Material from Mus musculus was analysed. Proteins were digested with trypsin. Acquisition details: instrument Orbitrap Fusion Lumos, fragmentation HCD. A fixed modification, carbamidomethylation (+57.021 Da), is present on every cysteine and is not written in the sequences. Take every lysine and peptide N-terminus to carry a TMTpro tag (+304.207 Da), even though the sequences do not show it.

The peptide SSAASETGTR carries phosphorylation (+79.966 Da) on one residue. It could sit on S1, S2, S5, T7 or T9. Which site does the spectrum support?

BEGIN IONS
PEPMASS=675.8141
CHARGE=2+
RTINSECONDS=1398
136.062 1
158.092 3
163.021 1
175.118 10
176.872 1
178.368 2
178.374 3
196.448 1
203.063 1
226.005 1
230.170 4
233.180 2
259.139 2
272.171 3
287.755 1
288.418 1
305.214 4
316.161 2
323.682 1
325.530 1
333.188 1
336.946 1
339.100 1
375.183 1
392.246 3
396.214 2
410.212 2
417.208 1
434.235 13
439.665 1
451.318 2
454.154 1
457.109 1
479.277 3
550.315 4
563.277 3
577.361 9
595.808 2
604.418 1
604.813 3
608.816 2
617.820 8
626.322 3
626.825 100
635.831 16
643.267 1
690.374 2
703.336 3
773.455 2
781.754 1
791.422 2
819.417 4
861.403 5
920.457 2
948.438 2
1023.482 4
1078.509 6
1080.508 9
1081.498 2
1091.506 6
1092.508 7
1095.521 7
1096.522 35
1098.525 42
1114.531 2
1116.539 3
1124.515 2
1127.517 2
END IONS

The modification sits at S5, so the peptide is SSAAS[Phospho]ETGTR. The fragment evidence, y(4) at 434.235 and y(5) at 563.277, agrees with S5 but not with T7. Agreement with b(2) at 479.277 and b(3) at 550.315 is found for S5 but not for S2. What is seen for b(1) at 392.246, b(2) at 479.277 and b(3) at 550.315 fits S5 and does not fit S1.

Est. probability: 99%
Assigned peaks: 626.825 = prec-H3PO4++; 434.235 = y(4); 175.118 = y(1); 861.403 = y(9)-H3PO4; 550.315 = b(3); 819.417 = b(6)-H3PO4; 305.214 = intact tag; 158.092 = y(1)-NH3; 563.277 = y(5); 392.246 = b(1); 703.336 = y(7)-H3PO4; 479.277 = b(2); 690.374 = b(5)-H3PO4; 259.139 = y(2)-NH3; 316.161 = y(3)-NH3; 920.457 = b(7)-H3PO4; 333.188 = y(3); 417.208 = y(4)-NH3